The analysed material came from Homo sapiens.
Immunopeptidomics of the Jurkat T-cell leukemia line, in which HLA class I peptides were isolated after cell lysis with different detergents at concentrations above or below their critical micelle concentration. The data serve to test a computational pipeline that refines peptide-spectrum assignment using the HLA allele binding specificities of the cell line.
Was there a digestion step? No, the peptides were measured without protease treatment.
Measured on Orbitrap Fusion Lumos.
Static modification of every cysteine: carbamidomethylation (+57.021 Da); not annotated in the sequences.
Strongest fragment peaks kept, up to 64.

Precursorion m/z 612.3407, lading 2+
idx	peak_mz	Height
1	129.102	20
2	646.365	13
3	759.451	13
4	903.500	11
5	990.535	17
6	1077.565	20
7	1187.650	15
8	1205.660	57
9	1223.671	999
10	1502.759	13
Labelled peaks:
b5 646.365
b6 759.451
b8 903.500
b9 990.535
b10 1077.565
y1-H2O 129.102
precursor 1223.671
Peptide candidates: {"RVYQVLGSSSK": 0.90}
Formula: C53H90N16O17
Calculated monoisotopic mass: 1222.6670 Da
Precursor mass error: -0.1 ppm
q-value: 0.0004
Protein's organism: Homo sapiens
Neutral mass: 1222.667 Da